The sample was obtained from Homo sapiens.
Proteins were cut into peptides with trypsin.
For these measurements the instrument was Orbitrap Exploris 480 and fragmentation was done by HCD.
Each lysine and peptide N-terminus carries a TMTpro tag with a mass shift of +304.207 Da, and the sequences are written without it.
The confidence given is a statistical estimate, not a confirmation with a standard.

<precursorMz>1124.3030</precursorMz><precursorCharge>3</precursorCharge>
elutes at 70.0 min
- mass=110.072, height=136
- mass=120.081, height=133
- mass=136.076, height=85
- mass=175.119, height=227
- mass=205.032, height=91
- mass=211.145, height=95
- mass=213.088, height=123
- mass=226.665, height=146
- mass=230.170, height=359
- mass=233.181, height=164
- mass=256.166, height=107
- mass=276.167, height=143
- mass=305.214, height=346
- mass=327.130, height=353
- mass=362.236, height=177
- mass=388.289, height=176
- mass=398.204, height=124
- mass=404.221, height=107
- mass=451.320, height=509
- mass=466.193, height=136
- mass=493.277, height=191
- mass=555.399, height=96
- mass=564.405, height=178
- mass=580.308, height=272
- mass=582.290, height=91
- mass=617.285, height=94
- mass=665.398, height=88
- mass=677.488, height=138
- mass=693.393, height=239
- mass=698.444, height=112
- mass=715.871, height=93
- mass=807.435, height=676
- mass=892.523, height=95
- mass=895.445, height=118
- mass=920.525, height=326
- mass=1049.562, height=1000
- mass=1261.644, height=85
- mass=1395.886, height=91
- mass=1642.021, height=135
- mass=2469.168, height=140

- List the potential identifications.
  GMSLNLEPDNVGVVVFGNDKLIK
Estimated confidence: near certain
Alternative assignments: none found

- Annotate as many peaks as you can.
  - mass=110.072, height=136 unknown
- mass=120.081, height=133 F immonium
- mass=136.076, height=85 unknown
- mass=175.119, height=227 unknown
- mass=205.032, height=91 unknown
- mass=211.145, height=95 unknown
- mass=213.088, height=123 int PD
- mass=226.665, height=146 unknown
- mass=230.170, height=359 unknown
- mass=233.181, height=164 unknown
- mass=256.166, height=107 int VGV
- mass=276.167, height=143 unknown
- mass=305.214, height=346 intact tag
- mass=327.130, height=353 int PDN
- mass=362.236, height=177 b1
- mass=388.289, height=176 unknown
- mass=398.204, height=124 unknown
- mass=404.221, height=107 unknown
- mass=451.320, height=509 y1
- mass=466.193, height=136 unknown
- mass=493.277, height=191 b2
- mass=555.399, height=96 y4²⁺
- mass=564.405, height=178 y2
- mass=580.308, height=272 b3
- mass=582.290, height=91 int PDNVGV
- mass=617.285, height=94 unknown
- mass=665.398, height=88 a4
- mass=677.488, height=138 y3
- mass=693.393, height=239 b4
- mass=698.444, height=112 y7²⁺
- mass=715.871, height=93 unknown
- mass=807.435, height=676 b5
- mass=892.523, height=95 a6
- mass=895.445, height=118 unknown
- mass=920.525, height=326 b6
- mass=1049.562, height=1000 b7
- mass=1261.644, height=85 b9
- mass=1395.886, height=91 y7
- mass=1642.021, height=135 y9
- mass=2469.168, height=140 unknown

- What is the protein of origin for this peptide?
  ATP synthase F(1) complex subunit alpha, mitochondrial (ATP5F1A, P25705), residues 104 to 126.